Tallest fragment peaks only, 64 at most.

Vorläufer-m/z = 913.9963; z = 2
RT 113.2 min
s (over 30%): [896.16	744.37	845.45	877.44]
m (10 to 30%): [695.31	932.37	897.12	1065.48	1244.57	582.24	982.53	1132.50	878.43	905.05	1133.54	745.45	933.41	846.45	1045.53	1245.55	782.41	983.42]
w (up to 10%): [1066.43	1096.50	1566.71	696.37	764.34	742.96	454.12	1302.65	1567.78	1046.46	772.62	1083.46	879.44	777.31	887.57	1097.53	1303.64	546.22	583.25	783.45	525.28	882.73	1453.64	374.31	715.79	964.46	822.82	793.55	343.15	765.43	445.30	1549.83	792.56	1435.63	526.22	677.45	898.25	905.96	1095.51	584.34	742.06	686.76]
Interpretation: (pyro)-QATLGAGLSLSTPTTAINK (prob. 0.99)
Mods: cyclisation to pyroglutamate on the N-terminus | Monoisotopic mass: 1825.9785 Da | Matched intensity: 66% | Cleavages seen: 15 of 18 | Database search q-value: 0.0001 | Observed mass: 1825.978 Da
Marked peaks:
y3: 374.31
y4: 445.30
b5: 454.12
b6: 525.28
y5: 546.22
b7: 582.24
b7 13C: 583.25
b8-H2O: 677.45
b8: 695.31
b8 13C: 696.37
y15++: 715.79
y7: 744.37
y7 13C: 745.45
b9-H2O: 764.34
y16++: 772.62
b9: 782.41
b9 13C: 783.45
y17++: 822.82
y8: 845.45
y8 13C: 846.45
b10-H2O: 877.44
p-H2O++: 905.05
y9: 932.37
y9 13C: 933.41
b11-H2O: 964.46
b11: 982.53
b11 13C: 983.42
y10: 1045.53
y10 13C: 1046.46
b12-H2O: 1065.48
b12-H2O 13C: 1066.43
b12: 1083.46
y11: 1132.50
y11 13C: 1133.54
y13: 1302.65
y13 13C: 1303.64
b16-H2O: 1435.63
b16: 1453.64
b17-NH3: 1549.83
b17: 1566.71
b17 13C: 1567.78

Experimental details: Sample source (organism): Magallana gigas. Recorded for this sample: material: gill mitochondria; extract: phosphoprotein-enriched mitochondrial proteins. The proteins underwent trypsin digestion. Spectra were acquired by CID fragmentation. The fragment scans are low resolution (about ±0.5 m/z).